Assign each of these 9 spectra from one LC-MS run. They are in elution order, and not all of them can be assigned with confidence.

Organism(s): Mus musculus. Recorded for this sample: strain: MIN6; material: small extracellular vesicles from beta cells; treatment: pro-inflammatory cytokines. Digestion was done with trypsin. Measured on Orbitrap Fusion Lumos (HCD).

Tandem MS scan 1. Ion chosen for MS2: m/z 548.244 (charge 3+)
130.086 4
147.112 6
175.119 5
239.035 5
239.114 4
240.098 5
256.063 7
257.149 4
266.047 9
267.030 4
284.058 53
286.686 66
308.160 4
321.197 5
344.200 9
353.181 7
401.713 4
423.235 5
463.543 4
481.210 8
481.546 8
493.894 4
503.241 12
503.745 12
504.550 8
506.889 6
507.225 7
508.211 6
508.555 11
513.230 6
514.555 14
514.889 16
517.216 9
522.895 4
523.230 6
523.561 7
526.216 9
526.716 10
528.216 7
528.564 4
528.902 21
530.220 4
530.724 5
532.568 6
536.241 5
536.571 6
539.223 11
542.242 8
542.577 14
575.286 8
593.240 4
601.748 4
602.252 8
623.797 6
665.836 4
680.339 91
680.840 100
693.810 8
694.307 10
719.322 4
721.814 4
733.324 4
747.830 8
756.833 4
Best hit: QQLAPYSDDLRQR with an iron(III) ion in place of three protons (+52.911 Da) (unlocalised) (prob. 40%)
Fragment annotation:
175.119,y1 +R
286.686,y4++ +LRQ
344.200,y5++ +D
601.748,y9++
693.810,y11++ +LA
593.240,y9-NH3++
239.114,b2-H2O
240.098,b2-NH3
353.181,b3-NH3
423.235,b4-H2O
542.242,precursor-H2O+++
542.577,precursor-NH3+++
694.307,y11++ 13C

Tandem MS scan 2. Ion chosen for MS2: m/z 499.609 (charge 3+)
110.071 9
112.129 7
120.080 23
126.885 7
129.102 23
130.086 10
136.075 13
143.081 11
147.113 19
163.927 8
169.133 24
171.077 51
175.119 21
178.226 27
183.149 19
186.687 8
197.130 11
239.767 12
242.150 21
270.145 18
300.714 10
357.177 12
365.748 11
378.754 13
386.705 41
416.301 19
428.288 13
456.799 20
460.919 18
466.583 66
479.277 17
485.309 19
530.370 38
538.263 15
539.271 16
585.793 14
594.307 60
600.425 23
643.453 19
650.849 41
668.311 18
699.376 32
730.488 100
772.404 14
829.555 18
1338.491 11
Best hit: VPIN(deam)DGNGEAILKR (prob. 70%); alternatively VPINDGN(deam)GEAILKR (prob. 25%)
The site of the modification is ambiguous.
Fragment annotation for the leading candidate:
175.119,y1 +R
416.301,y3 +LK
600.425,y5 +AI
300.714,y5++
479.277,y9++
594.307,y11++ +N(deam)D
650.849,y12++ +I
699.376,y13++ +P
466.583,y13+++
197.130,b2 +VP
585.793,y11-NH3++
169.133,a2

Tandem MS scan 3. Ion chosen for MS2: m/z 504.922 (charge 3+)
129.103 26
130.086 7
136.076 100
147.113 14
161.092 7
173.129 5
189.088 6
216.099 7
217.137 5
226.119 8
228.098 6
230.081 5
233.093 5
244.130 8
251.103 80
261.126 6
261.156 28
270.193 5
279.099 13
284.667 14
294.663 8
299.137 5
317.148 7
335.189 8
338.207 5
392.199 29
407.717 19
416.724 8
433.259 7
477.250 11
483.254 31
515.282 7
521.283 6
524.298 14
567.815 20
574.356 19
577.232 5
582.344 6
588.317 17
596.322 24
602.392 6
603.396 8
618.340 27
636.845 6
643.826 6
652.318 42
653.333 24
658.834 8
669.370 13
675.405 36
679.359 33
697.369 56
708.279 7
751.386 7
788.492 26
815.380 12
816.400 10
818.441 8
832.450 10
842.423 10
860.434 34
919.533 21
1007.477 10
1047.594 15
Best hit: IRYYTYM(ox)IMNK picked at isotope +1 (prob. 75%); alternatively IRYYTYMIM(ox)NK picked at isotope +1 (prob. 25%)
The site of the modification is ambiguous.
Fragment annotation for the leading candidate:
147.113,y1 +K
261.156,y2 +N
392.199,y3 +M
652.318,y5 +M(ox)I
815.380,y6 +Y
270.193,b2 +IR
433.259,b3 +Y
596.322,b4 +Y
697.369,b5 +T
860.434,b6 +Y
1007.477,b7 +M(ox)
129.103,y1-H2O
130.086,y1-NH3
244.130,y2-NH3
588.317,y5-CH4SO
751.386,y6-CH4SO
679.359,b5-H2O
842.423,b6-H2O
669.370,a5
483.254,precursor-CH4SO+++
136.076,immonium Y

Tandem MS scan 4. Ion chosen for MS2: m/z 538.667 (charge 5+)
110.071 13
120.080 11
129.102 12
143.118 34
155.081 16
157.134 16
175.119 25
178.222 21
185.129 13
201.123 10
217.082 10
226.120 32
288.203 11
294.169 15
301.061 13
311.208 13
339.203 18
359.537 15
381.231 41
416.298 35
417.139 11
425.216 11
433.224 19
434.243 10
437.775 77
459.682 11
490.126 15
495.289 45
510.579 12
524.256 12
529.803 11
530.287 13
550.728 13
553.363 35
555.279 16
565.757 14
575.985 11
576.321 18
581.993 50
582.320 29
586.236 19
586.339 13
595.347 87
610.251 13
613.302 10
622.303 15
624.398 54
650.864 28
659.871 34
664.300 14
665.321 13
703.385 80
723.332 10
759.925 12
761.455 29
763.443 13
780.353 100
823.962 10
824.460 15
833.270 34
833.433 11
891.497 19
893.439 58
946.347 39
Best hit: AVEHLDDLPGALSELSDLHAHKLR and an iron(III) ion in place of three protons (+52.911 Da), position not fixed by the fragments (prob. 90%)
Fragment annotation:
175.119,y1 +R
288.203,y2 +L
416.298,y3 +K
553.363,y4 +H
624.398,y5 +A
761.455,y6 +H
381.231,y6++
437.775,y7++ +L
495.289,y8++ +D
359.537,y9+++ +S
595.347,y10++ +L
659.871,y11++ +E
703.385,y12++ +S
759.925,y13++ +L
823.962,y15++ +GA
581.993,y16+++ +P
665.321,b6
833.270,b7 +D(fe)
417.139,b7++
946.347,b8 +L
586.236,b11++ +PGA
529.803,y9-H2O++
530.287,y9-NH3++
586.339,y10-H2O++
650.864,y11-H2O++
143.118,a2
155.081,internal PG
157.134,internal AL-CO
185.129,internal AL
201.123,internal LS
217.082,internal SE
226.120,internal PGA
339.203,internal LPGA
555.279,internal PGALSE
110.071,immonium H
824.460,y15++ 13C

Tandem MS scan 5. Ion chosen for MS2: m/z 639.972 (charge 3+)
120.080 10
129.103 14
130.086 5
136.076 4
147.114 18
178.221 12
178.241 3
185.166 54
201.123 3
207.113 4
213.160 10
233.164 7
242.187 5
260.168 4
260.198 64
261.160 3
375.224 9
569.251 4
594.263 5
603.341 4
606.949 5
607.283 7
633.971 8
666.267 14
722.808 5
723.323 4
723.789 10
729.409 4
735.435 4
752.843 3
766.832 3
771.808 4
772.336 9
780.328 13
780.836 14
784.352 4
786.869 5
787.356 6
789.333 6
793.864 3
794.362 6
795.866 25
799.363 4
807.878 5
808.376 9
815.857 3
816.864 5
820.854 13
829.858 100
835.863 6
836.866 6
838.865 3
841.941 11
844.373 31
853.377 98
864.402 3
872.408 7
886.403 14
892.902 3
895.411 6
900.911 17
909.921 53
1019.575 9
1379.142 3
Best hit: VLDSFC(cam)EGLKQLDDLK plus a calcium ion in place of two protons (+37.947 Da), site not determined (prob. 90%)
Fragment annotation:
147.114,y1 +K
260.198,y2 +L
375.224,y3 +D
603.341,y5 +LD
795.866,y13++
853.377,y14++ +D
569.251,y14+++
909.921,y15++ +L
606.949,y15+++
213.160,b2 +VL
594.263,b10++
829.858,b14++
886.403,b15++ +L
129.103,y1-H2O
130.086,y1-NH3
242.187,y2-H2O
787.356,y13-NH3++
844.373,y14-H2O++
900.911,y15-H2O++
820.854,b14-H2O++
185.166,a2
633.971,precursor-H2O+++
120.080,immonium F
607.283,y15+++ 13C

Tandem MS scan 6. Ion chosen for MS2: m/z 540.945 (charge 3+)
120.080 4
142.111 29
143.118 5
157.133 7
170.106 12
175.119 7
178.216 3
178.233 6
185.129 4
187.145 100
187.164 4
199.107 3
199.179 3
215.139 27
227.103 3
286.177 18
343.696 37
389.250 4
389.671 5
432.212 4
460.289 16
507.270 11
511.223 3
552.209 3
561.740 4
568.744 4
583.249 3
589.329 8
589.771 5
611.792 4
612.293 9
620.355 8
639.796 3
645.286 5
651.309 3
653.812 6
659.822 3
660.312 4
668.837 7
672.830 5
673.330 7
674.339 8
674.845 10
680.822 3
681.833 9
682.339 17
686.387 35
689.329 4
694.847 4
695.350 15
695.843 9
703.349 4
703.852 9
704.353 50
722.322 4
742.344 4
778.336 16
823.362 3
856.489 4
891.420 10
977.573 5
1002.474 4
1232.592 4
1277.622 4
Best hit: TIAIIAEGIPEALTR, carrying an iron(III) ion in place of three protons (+52.911 Da) at an undetermined site (prob. 90%)
Fragment annotation:
175.119,y1 +R
389.250,y3 +LT
460.289,y4 +A
589.329,y5 +E
686.387,y6 +P
343.696,y6++
856.489,y8 +GI
611.792,y11++ +IAE(fe)
703.852,y13++ +AI
215.139,b2 +TI
286.177,b3 +A
1232.592,b12
659.822,y12-NH3++
694.847,y13-H2O++
187.145,a2
157.133,internal IA-CO
185.129,internal IA
199.107,internal PE-CO
227.103,internal PE

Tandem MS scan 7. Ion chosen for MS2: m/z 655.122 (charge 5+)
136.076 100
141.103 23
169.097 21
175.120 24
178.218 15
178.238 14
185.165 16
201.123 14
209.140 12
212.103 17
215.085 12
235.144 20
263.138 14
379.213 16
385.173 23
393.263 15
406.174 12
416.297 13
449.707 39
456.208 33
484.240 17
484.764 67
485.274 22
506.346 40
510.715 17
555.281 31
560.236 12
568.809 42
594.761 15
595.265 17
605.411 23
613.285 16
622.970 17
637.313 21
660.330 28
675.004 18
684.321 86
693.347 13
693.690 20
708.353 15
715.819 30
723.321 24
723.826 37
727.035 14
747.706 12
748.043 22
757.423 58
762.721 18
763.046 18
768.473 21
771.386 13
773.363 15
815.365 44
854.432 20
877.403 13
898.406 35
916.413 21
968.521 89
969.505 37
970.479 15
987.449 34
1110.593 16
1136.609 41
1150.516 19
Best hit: not identified

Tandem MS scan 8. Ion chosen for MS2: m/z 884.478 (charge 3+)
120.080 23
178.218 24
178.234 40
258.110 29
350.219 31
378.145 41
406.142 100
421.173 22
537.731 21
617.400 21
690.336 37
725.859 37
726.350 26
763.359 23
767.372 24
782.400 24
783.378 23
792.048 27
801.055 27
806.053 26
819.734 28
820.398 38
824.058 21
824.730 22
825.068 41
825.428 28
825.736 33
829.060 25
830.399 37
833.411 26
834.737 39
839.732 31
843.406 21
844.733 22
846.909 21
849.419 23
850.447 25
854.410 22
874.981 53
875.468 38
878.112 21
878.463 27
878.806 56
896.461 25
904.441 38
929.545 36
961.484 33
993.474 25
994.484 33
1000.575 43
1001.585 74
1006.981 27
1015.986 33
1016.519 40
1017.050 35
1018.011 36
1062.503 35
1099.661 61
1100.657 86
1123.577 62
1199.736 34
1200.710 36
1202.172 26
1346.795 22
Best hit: unknown

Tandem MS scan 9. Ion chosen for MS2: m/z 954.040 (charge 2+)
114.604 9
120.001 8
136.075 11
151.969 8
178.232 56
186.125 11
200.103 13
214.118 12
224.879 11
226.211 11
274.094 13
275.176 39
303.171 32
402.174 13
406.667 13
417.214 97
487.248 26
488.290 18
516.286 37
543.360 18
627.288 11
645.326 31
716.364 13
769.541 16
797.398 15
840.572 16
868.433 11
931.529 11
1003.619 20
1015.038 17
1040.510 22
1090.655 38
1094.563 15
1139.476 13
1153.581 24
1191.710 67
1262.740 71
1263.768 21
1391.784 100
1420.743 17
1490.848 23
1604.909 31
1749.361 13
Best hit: (+26)-LYNVEATSYALLALLAR (prob. 85%)
Fragment annotation:
543.360,y5
769.541,y7 +LL
840.572,y8 +A
1003.619,y9 +Y
1090.655,y10 +S
1191.710,y11 +T
1262.740,y12 +A
1391.784,y13 +E
1490.848,y14 +V
1604.909,y15 +N
303.171,b2 +(+26)-LY
417.214,b3 +N
516.286,b4 +V
645.326,b5 +E
716.364,b6 +A
275.176,a2
488.290,a4
186.125,internal NV-CO
214.118,internal NV
136.075,immonium Y